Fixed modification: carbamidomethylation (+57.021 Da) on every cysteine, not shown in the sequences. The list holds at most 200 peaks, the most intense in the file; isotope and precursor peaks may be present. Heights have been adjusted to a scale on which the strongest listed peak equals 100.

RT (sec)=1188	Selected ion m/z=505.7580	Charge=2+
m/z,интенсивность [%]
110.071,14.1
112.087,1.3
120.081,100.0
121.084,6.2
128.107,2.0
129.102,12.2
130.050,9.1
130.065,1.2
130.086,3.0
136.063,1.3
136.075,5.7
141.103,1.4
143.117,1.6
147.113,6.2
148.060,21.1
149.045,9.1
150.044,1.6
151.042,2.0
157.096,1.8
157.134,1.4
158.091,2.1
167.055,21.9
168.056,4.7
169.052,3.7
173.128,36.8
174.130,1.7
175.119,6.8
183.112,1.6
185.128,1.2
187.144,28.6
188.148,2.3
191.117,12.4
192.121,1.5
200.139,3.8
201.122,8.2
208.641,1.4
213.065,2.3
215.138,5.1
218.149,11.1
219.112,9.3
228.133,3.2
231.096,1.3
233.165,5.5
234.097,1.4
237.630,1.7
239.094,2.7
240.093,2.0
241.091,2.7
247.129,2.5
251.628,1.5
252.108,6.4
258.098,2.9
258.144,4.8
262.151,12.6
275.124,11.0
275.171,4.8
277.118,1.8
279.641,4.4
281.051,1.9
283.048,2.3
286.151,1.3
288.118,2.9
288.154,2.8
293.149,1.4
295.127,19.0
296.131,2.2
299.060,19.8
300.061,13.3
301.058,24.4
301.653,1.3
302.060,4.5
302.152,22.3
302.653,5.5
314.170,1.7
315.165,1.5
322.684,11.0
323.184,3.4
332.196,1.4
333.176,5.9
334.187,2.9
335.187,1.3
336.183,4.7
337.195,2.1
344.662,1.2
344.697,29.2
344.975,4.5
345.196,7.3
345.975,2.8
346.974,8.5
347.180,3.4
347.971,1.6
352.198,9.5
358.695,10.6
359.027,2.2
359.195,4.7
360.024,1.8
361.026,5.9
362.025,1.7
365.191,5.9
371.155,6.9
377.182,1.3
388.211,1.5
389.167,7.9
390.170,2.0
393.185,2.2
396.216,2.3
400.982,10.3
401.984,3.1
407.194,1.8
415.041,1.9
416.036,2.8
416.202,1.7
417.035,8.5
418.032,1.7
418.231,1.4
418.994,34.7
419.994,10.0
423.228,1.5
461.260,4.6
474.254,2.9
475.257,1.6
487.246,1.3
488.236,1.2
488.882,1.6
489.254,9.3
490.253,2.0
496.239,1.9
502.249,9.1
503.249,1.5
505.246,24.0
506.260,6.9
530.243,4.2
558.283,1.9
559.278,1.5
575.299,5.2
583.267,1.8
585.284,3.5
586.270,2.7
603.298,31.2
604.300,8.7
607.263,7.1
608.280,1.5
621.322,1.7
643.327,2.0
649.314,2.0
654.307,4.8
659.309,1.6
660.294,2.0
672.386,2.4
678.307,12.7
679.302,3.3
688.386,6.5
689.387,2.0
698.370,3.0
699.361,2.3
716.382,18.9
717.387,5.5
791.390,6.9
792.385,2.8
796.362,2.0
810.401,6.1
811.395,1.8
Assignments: 148.060 is y1 | 295.127 is y2 | 659.309 is y5 | 215.138 is b2 | 352.198 is b3 | 489.254 is b4 | 603.298 is b5 | 302.152 is b5++ | 716.382 is b6 | 358.695 is b6++ | 130.050 is y1-H2O | 277.118 is y2-H2O | 334.187 is b3-H2O | 585.284 is b5-H2O | 586.270 is b5-NH3 | 293.149 is b5-H2O++ | 698.370 is b6-H2O | 699.361 is b6-NH3 | 423.228 is b7-H2O++ | 187.144 is a2 | 461.260 is a4 | 575.299 is a5 | 688.386 is a6 | 365.191 is int HNL | 388.211 is int LHH | 389.167 is int HHN | 502.249 is int LHHN | 110.071 is immonium H | 120.081 is immonium F | 121.084 is immonium F iso1 | 188.148 is a2 iso1 | 296.131 is y2 iso1 | 302.653 is b5++ iso1 | 335.187 is b3-H2O iso1 | 359.195 is b6++ iso1 | 390.170 is int HHN iso1 | 490.253 is b4 iso1 | 503.249 is int LHHN iso1 | 604.300 is b5 iso1 | 689.387 is a6 iso1 | 717.387 is b6 iso1
Peptide matches:
- TLHHNLFE: very high, 99%
PTMs: none; Calculated mass: 1009.4981 Da; Error: +3.3 ppm; Matched intensity: 39%; Precursor neutral mass: 1009.501 Da; Order taken from the database: T1-L2

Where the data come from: Digestion of the proteins employed trypsin. Setup: Q Exactive, HCD.